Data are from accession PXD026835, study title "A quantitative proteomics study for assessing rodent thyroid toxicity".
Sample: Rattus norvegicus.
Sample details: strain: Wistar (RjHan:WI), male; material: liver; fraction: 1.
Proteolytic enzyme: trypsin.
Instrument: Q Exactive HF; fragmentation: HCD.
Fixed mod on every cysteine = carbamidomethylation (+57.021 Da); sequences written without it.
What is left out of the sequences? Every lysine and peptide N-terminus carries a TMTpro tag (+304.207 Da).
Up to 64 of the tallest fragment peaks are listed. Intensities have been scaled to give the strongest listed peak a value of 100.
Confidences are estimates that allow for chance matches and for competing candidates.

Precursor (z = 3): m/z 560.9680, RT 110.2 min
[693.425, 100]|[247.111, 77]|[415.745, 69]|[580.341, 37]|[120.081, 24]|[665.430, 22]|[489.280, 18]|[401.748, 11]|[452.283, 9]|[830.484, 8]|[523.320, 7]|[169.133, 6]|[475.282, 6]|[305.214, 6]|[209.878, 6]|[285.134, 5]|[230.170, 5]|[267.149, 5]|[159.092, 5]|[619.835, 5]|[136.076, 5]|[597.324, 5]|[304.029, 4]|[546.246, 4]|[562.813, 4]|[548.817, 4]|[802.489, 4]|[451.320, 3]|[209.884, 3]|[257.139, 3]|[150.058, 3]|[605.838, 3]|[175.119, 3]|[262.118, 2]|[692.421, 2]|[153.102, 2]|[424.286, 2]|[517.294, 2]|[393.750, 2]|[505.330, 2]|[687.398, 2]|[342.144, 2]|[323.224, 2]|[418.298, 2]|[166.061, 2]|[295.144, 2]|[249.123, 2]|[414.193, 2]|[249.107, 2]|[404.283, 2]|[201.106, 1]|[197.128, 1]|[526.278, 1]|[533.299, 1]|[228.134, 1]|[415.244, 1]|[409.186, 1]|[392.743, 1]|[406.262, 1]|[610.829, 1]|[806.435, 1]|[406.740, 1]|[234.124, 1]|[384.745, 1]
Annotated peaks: immonium F = 120.081, y1 = 150.058, internal PV-28 = 169.133, internal PV = 197.128, internal FN-28 = 234.124, y2 = 247.111, internal HF-28 = 257.139, internal FN = 262.118, internal FF-28 = 267.149, internal HF = 285.134, internal FF = 295.144, tag ion = 305.214, b5-18^2 = 406.740, internal FFN = 409.186, b5^2 = 415.745, a1 = 424.286, b1 = 452.283, b6^2 = 489.280, b2 = 523.320, internal HFFN = 546.246, b7^2 = 562.813, b3 = 580.341, b8-18^2 = 610.829, b8^2 = 619.835, a4 = 665.430, b4 = 693.425, a5 = 802.489, b5 = 830.484
Best hit: FAGLHFFNPVPM
Probability correct: 99%
Modifications: only the fixed ones | Molecular formula: C76[13C]7H118N16[15N]2O17S | Share of listed intensity explained: 81% | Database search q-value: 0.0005 | Measured neutral mass: 1679.882 Da | Termini: one end was not made by the enzyme